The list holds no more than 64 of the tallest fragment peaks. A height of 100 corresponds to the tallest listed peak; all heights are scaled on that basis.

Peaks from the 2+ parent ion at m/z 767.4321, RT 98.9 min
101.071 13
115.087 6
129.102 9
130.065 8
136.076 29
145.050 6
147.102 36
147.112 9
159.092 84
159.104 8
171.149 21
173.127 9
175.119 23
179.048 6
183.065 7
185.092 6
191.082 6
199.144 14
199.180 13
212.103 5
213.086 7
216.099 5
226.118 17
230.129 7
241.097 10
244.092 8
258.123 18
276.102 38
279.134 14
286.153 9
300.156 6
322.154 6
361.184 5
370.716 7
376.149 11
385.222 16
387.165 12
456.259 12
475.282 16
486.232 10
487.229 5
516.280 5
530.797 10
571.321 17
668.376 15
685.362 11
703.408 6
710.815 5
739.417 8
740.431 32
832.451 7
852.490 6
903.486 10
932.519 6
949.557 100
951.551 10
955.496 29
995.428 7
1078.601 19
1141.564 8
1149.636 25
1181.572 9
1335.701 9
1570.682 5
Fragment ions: 175.119 -> y1, 668.376 -> y6, 739.417 -> y7, 949.557 -> y9, 475.282 -> y9²⁺, 1078.601 -> y10, 1149.636 -> y11, 1335.701 -> y12, 199.144 -> b2, 385.222 -> b3, 456.259 -> b4, 932.519 -> y9-NH3, 530.797 -> y10-H2O²⁺, 171.149 -> a2, 230.129 -> internal-WA-CO, 258.123 -> internal-WA, 286.153 -> internal-VW, 387.165 -> internal-WAE, 486.232 -> internal-VWAE, 159.092 -> imm. W
Proposed peptide: VVWAEPLAGTHVVR, near certain
Mods: none; Theoretical neutral mass: 1532.8463 Da; Matched intensity: 47%; Backbone bonds with an ion: 7 of 13; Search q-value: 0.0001; Source protein: Cilia- and flagella-associated protein 43 (CHLRE_08g374700v5, A0A2K3DHL8); Residues the ladder does not order: P6-L7, G9-V13

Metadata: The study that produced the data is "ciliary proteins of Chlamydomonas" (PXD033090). The sample was sourced from Chlamydomonas reinhardtii. Cleaved with trypsin. How were the spectra acquired? On Q Exactive HF, using HCD.